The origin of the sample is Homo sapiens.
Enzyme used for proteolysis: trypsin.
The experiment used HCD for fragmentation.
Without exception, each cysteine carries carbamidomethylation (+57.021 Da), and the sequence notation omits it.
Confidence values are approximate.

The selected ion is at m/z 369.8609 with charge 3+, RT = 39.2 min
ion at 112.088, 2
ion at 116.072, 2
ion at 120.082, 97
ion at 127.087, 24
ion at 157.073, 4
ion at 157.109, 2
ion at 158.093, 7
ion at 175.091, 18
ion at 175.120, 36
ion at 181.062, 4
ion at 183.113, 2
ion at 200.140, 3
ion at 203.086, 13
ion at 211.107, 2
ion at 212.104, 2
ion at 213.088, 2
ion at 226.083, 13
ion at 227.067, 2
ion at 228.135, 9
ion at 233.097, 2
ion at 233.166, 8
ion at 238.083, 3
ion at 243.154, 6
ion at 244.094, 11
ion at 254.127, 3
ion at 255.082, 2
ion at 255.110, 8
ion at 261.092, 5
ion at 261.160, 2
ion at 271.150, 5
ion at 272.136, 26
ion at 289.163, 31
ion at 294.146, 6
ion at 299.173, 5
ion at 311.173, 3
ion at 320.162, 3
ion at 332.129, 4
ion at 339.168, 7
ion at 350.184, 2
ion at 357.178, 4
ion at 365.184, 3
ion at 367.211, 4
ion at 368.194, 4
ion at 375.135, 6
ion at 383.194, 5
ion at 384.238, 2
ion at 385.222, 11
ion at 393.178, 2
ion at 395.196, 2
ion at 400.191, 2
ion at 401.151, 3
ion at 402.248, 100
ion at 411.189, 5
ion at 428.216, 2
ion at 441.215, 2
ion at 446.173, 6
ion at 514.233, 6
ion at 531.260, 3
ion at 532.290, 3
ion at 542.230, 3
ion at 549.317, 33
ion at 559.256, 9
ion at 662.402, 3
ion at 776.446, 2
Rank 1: AMENLFINR
Reliability: 0.99
Mods: none
Theoretical neutral mass: 1106.5543 Da
Matched intensity: 79%
From protein: Polyunsaturated fatty acid 5-lipoxygenase (ALOX5, P09917)
Measured neutral mass: 1106.561 Da
Order taken from the database: A1-M2
Labelled peaks:
m/z 175.12: y1
m/z 289.16: y2
m/z 402.25: y3
m/z 549.32: y4
m/z 662.40: y5
m/z 776.45: y6
m/z 203.09: b2
m/z 332.13: b3
m/z 446.17: b4
m/z 559.26: b5
m/z 157.11: y1-H2O
m/z 158.09: y1-NH3
m/z 272.14: y2-NH3
m/z 384.24: y3-H2O
m/z 385.22: y3-NH3
m/z 532.29: y4-NH3
m/z 542.23: b5-NH3
m/z 175.09: a2
m/z 531.26: a5
m/z 200.14: int(NL-CO)
m/z 226.08: int(EN-H2O)
m/z 228.14: int(NL)
m/z 233.10: int(ME-CO)
m/z 233.17: int(LF-CO)
m/z 244.09: int(EN)
m/z 261.09: int(ME)
m/z 261.16: int(LF)
m/z 339.17: int(ENL-H2O)
m/z 357.18: int(ENL)
m/z 375.14: int(MEN)
m/z 112.09: imm(R-NH3)
m/z 120.08: imm(F)